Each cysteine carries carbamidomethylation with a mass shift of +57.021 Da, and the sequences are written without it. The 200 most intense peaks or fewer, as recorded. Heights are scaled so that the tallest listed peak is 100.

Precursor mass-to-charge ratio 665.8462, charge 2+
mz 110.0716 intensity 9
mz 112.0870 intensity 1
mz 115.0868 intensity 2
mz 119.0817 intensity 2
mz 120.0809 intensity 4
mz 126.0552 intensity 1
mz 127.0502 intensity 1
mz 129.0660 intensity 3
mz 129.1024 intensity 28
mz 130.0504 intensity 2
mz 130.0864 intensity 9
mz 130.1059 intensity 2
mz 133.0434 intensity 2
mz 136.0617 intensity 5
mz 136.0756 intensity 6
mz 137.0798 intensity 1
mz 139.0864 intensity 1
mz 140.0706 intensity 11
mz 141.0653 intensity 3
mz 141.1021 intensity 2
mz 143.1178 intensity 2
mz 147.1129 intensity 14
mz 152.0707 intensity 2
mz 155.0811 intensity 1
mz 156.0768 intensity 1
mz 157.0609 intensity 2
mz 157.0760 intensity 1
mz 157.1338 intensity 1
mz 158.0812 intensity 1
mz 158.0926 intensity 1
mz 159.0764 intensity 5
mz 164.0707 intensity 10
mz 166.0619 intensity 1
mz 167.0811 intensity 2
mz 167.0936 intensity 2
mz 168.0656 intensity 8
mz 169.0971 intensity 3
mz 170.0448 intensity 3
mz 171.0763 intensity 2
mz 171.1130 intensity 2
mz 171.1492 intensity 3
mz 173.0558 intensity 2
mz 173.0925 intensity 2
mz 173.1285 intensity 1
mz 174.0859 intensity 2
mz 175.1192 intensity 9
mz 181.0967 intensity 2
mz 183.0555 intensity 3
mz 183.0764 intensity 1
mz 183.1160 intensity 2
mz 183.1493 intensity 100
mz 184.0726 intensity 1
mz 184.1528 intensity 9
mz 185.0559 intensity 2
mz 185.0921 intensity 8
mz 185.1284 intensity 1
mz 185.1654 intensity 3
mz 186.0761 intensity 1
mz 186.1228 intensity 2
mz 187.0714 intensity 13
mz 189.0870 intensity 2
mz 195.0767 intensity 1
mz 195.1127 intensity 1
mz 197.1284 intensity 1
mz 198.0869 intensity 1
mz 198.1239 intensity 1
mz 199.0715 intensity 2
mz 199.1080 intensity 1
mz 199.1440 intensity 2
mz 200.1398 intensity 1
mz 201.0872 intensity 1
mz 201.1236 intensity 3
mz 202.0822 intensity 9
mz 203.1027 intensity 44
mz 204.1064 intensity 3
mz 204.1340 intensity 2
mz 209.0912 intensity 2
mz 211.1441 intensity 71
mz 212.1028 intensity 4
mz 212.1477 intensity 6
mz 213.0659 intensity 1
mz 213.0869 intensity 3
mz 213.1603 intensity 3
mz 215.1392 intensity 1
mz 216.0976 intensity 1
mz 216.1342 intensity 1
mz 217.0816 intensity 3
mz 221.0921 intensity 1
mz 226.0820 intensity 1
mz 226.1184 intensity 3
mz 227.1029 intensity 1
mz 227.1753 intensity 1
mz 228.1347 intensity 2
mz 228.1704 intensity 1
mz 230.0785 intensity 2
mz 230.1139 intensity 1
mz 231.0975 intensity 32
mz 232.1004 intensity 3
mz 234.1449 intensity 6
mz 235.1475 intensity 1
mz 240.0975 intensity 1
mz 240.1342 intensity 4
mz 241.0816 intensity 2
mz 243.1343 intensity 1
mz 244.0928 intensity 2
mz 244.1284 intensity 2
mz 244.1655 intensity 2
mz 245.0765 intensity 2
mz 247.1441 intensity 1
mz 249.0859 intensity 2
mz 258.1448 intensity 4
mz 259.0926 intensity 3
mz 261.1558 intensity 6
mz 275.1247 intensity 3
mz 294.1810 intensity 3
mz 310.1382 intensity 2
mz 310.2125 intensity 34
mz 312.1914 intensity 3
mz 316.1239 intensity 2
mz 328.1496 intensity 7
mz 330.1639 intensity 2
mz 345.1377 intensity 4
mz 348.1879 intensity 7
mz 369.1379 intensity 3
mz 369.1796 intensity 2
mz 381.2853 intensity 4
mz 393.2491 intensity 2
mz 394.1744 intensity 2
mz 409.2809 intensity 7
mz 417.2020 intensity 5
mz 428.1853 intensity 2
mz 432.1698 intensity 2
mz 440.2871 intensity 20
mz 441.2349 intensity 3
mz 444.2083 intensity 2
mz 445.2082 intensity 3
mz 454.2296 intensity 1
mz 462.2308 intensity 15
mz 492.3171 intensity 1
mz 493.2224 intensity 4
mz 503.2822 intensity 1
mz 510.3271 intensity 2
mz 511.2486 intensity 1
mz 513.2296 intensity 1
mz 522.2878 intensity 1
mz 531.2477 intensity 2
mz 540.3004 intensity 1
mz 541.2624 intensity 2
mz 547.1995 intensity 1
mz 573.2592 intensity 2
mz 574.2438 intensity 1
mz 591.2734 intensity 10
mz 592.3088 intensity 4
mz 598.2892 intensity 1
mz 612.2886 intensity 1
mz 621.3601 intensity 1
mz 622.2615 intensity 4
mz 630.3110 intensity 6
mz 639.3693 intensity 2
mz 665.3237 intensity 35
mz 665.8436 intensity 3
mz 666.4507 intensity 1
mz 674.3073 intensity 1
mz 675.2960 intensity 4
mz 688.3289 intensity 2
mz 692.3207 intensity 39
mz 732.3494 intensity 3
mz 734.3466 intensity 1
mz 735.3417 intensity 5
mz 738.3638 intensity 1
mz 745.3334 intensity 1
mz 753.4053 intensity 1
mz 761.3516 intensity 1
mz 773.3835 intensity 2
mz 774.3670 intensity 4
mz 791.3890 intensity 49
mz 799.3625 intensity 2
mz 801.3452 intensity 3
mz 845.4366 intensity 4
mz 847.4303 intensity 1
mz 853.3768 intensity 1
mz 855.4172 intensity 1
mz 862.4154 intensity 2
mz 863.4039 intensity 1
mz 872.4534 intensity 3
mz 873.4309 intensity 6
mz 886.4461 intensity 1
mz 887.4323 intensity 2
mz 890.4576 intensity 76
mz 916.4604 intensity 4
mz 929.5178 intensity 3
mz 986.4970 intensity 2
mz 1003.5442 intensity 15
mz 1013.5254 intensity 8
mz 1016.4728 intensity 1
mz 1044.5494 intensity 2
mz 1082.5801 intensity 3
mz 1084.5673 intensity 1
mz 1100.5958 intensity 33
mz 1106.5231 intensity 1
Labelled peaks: int(PI-CO) 183.1493 | y8 890.4576 | int(PI) 211.1441 | y7 791.3890 | a2 203.1027 | y6 692.3207 | int(PIV) 310.2125 | y10 1100.5958 | b2 231.0975 | y1-H2O 129.1024 | y9 1003.5442 | y4 462.2308 | y1 147.1129 | y5 591.2734 | int(PI-CO) 13C 184.1528 | y1-NH3 130.0864 | int(NS) 202.0822 | y3 348.1879 | b3 328.1496 | int(PIVV) 409.2809 | y2 261.1558 | int(PI) 13C 212.1477 | y8-NH3 873.4309 | y6-NH3 675.2960 | y7-NH3 774.3670 | int(TEN) 345.1377 | y4-NH3 445.2082 | a2 13C 204.1064 | parent(2+) 665.8436 | int(VT) 201.1236 | int(IV-CO) 185.1654 | int(VV-CO) 171.1492 | int(IV) 213.1603 | b2-H2O 213.0869 | b4 441.2349 | y10-H2O 1082.5801 | y8-H2O 872.4534 | b2 13C 232.1004 | int(VTE) 330.1639 | int(NSN) 316.1239 | b3-H2O 310.1382 | int(NS-CO) 174.0859 | y1-H2O 13C 130.1059 | y2-NH3 244.1284 | int(VV) 199.1440 | y5-H2O 573.2592 | int(EN) 244.0928 | int(VTEN) 444.2083 | y7-H2O 773.3835 | int(PIVVT) 510.3271 | int(EP-H2O) 209.0912 | b6 639.3693 | int(TENS) 432.1698 | y5-NH3 574.2438 | int(EN-CO) 216.0976 | b6-H2O 621.3601 | int(EP-CO) 199.1080 | y6-H2O 674.3073 | int(NS-H2O) 184.0726 | b5-H2O 522.2878 | int(EP) 227.1029 | int(EN-H2O) 226.0820 | b5 540.3004 | int(VT-CO) 173.1285
Peptide call: TEPIVVTENSNK (0.99)
Molecular formula: C56H95N15O22
Theoretical neutral mass: 1329.6776 Da
Bonds covered: 10 of 11
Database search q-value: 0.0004
Measured neutral mass: 1329.678 Da

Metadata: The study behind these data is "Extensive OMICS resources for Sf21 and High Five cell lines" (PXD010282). Species in the dataset: Spodoptera frugiperda and Trichoplusia ni. Sample conditions: strain: Sf21; material: cells; extract: tryptic peptides, high pH reversed-phase prefractionated; method: MaxQuant Andromeda peak list, HCD FTMS. The sample was digested using trypsin. These are deconvoluted peaks, so an ion of higher charge, the precursor included, can appear at its 1+ m/z.